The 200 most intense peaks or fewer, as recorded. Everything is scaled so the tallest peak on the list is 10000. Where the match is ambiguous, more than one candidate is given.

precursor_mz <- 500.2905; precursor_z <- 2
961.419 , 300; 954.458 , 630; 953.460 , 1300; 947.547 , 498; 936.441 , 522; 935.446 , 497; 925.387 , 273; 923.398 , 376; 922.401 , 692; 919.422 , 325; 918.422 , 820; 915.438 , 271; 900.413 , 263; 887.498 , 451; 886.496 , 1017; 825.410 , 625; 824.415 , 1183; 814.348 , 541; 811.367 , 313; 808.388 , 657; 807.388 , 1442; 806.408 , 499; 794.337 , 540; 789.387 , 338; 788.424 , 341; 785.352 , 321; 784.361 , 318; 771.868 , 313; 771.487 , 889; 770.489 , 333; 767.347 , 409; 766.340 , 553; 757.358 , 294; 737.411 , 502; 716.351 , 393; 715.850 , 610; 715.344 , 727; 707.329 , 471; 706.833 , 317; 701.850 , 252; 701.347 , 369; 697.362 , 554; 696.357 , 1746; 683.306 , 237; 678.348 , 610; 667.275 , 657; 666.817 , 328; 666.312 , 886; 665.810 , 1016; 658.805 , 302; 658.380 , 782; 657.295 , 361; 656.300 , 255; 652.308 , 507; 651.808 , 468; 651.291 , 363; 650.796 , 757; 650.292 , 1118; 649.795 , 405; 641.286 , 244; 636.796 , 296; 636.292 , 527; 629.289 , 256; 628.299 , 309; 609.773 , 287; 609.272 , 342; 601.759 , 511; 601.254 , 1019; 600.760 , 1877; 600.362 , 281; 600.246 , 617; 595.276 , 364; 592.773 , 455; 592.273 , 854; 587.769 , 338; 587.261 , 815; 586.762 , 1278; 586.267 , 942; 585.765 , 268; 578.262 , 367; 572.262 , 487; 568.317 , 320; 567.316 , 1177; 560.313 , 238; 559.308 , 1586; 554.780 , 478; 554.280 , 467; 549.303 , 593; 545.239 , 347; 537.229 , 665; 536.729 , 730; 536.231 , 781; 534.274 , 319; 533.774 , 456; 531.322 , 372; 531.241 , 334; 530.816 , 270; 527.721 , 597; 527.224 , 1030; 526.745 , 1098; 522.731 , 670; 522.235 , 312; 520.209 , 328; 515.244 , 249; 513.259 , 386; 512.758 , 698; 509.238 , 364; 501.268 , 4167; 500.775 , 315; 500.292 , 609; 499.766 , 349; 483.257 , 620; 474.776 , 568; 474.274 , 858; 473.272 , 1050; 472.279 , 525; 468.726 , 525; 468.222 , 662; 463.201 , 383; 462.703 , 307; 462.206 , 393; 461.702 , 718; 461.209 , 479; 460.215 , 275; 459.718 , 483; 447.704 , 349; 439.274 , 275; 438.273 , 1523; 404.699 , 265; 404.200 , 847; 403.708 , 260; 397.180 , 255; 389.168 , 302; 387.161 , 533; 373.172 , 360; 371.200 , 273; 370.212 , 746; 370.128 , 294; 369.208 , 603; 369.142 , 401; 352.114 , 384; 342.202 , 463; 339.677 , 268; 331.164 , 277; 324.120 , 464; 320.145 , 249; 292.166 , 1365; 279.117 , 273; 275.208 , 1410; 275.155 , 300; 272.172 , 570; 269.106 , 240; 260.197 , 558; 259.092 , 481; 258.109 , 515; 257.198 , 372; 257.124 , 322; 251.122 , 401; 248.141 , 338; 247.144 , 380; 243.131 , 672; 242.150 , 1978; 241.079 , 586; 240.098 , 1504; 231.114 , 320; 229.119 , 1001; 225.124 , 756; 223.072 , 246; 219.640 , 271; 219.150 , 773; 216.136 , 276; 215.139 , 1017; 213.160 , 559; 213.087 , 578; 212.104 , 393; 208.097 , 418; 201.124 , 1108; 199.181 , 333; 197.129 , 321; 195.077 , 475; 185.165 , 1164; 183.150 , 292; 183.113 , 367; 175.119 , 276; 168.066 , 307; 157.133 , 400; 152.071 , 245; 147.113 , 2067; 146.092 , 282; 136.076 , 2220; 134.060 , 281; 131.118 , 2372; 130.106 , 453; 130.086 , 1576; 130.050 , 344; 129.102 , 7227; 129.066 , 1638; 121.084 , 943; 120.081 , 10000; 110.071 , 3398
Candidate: LDLVSPDLK, good
PTMs: none | Chemical formula: C45H78N10O15 | Precursor mass error: +1.6 ppm | Protein match: Microtubule-actin cross-linking factor 1, isoforms 1/2/3/4 (Macf1, Q9QXZ0) | Protein's organism: Mus musculus | Order not fixed by the main ion series: P6-D7
Fragment assignments: y1-H2O = 129.10, y1-NH3 = 130.09, y1-H2O 13C = 130.11, y1 = 147.11, a2 = 201.12, b2 = 229.12, y2 = 260.20, b3 = 342.20, y4 = 472.28, precursor++ = 500.29, y5 = 559.31, y5 13C = 560.31, y6 = 658.38, y8 = 886.50, y8 13C = 887.50

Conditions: The sample comes from Mus musculus. Recorded for this sample: material: primary myoblasts; genotype: floxed control (Tnf flox); time: 2 days differentiation; extract: nuclear protein fraction. Digestion: trypsin. Mass spectrometer: Orbitrap Exploris 480. Fragmentation method: HCD.